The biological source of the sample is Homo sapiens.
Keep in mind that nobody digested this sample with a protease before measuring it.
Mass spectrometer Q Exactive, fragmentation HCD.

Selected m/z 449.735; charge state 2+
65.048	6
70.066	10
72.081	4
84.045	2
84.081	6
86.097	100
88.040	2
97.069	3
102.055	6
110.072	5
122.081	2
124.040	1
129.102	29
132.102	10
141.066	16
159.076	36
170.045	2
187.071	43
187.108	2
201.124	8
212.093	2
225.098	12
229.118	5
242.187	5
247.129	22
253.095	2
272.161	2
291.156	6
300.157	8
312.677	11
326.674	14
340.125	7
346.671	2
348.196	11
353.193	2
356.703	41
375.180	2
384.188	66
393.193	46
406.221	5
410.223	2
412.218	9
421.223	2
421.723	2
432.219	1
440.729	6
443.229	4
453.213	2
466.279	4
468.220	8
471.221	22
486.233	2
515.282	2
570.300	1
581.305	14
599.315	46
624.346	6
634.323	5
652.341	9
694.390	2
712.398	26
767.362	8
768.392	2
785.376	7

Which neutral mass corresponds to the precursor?
897.455 Da, obtained as 2 × (m/z − 1.00728).

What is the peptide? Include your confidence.
GEIKSHDL
Estimated confidence: very strong

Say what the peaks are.
| m/z | ion |
|---|---|
| 84.045 | imm E-H2O |
| 84.081 | imm K-NH3 |
| 86.097 | imm L/I |
| 88.040 | imm D |
| 102.055 | imm E |
| 110.072 | imm H |
| 132.102 | y1 |
| 159.076 | a2 |
| 187.071 | b2 |
| 225.098 | internal SH |
| 229.118 | y2-H2O |
| 242.187 | internal IK |
| 247.129 | y2 |
| 253.095 | internal HD |
| 272.161 | a3 |
| 291.156 | y5-H2O^2 |
| 300.157 | b3 |
| 326.674 | b6^2 |
| 340.125 | internal SHD |
| 353.193 | internal KSH |
| 356.703 | y6^2 |
| 375.180 | b7-H2O^2 |
| 384.188 | y3 |
| 412.218 | y7-H2O^2 |
| 421.223 | y7^2 |
| 421.723 | y7^2 iso1 |
| 440.729 | parent-H2O^2 |
| 453.213 | y4-H2O |
| 466.279 | internal IKSH |
| 468.220 | internal KSHD |
| 471.221 | y4 |
| 515.282 | b5 |
| 581.305 | y5-H2O |
| 599.315 | y5 |
| 624.346 | a6 |
| 652.341 | b6 |
| 694.390 | y6-H2O |
| 712.398 | y6 |
| 767.362 | b7 |

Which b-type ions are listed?
b2, b3, b5, b6 and b7.

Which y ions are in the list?
y1, y2, y3, y4, y5, y6 and y7.

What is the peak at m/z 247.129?
What appears at m/z 247.129 is y2, namely the last 2 residues (DL), charge 1+.